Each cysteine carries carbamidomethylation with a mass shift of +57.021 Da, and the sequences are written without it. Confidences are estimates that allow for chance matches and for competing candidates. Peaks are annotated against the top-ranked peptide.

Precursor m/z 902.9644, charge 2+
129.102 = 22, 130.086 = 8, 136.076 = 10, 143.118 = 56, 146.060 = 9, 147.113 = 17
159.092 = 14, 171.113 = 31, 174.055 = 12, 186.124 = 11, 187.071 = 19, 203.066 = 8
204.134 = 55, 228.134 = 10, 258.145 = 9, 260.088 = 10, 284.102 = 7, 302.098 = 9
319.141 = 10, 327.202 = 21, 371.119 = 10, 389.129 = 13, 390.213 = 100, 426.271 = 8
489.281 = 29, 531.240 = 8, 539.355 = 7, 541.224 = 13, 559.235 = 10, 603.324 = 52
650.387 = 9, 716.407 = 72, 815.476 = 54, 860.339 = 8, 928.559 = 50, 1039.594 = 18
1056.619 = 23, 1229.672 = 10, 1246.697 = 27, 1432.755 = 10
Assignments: {"y1-H2O": 129.102, "y1-NH3": 130.086, "a2": 143.118, "y1": 147.113, "imm W": 159.092, "b2": 171.113, "y2-H2O": 186.124, "int GE": 187.071, "int SD": 203.066, "y2": 204.134, "int LN": 228.134, "b3": 258.145, "int SDG": 260.088, "int DGE": 302.098, "int W(+3.99)Q": 319.141, "int VLN": 327.202, "int SDGE": 389.129, "y3": 390.213, "int VLNV": 426.271, "y4": 489.281, "a6": 531.240, "b6-H2O": 541.224, "b6": 559.235, "y5": 603.324, "y6": 716.407, "y7": 815.476, "b8-NH3": 860.339, "y8": 928.559, "y9-NH3": 1039.594, "y9": 1056.619, "y10-NH3": 1229.672, "y10": 1246.697, "y12": 1432.755}
Proposed sequence: GLSDGEW(+3.99)QLVLNVWGK
ID confidence: 90%
PTMs: oxidation to kynurenine on W7; Theoretical neutral mass: 1803.9155 Da; Share of listed intensity explained: 93%; Taxon: Homo sapiens; Measured neutral mass: 1803.914 Da; Residues the ladder does not order: G1-L2, G5-E6

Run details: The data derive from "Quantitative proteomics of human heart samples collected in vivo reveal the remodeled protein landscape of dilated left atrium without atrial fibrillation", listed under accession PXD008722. This sample is of Homo sapiens origin. The protease here was trypsin. MS instrument: Q Exactive | fragmentation: HCD.